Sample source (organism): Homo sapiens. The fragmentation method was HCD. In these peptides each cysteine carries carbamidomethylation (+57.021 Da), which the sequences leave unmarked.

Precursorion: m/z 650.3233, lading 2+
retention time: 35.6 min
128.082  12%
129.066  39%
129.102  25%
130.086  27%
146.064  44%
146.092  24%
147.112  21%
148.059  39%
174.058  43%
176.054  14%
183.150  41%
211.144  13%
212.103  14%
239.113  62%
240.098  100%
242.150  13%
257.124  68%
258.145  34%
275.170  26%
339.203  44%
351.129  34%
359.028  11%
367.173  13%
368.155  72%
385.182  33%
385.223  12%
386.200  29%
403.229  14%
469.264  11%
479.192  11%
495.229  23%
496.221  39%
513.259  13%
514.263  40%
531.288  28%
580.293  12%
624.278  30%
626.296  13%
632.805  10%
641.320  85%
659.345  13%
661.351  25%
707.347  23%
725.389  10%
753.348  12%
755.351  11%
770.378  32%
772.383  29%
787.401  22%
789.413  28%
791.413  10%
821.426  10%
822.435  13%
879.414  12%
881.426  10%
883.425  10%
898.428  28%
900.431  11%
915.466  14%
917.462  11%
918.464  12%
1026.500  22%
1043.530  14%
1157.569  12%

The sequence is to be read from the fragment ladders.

The precursor ion at m/z 650.3233 carries charge 2+, so its neutral mass is 1298.632 Da.

y series, reading in from the C-terminus, initial value water plus a proton (19.018):
y1 147.112: +128.094 = K
y2 275.170: +128.058 = Q
y3 403.229: +128.059 = Q
y4 531.288: +128.059 = Q
y5 659.345: +128.057 = Q
y6 787.401: +128.056 = Q
y7 915.466: +128.065 = Q
y8 1043.530: +128.064 = Q
From: last y ion; to: whole peptide (MH+); difference: 256.11 = tentatively Q + Q

b ladder from the N-terminus, baseline proton = 1.007:
b2 257.124: +256.117 = tentatively Q + Q
b3 385.182: +128.058 = Q

That gives <256.117>QQQQQQQK; these steps do not settle the rest.

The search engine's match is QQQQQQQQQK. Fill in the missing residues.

The gap of 256.117 is QQ, calculated 256.117.
Calculated mass 1298.633 Da; observed 1298.632 Da.

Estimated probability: 99%
Assigned peaks: 240.10 -> b2-NH3, 641.32 -> precursor-H2O++, 368.16 -> b3-NH3, 257.12 -> b2, 239.11 -> b2-H2O, 514.26 -> y4-NH3, 496.22 -> b4-NH3, 258.15 -> y2-NH3, 385.18 -> b3, 770.38 -> y6-NH3, 624.28 -> b5-NH3, 386.20 -> y3-NH3, 898.43 -> y7-NH3, 531.29 -> y4, 130.09 -> y1-NH3, 275.17 -> y2, 129.10 -> y1-H2O, 495.23 -> b4-H2O, 787.40 -> y6, 1026.50 -> y8-NH3, 147.11 -> y1, 403.23 -> y3, 915.47 -> y7, 1043.53 -> y8, 659.35 -> y5, 367.17 -> b3-H2O, 879.41 -> b7-H2O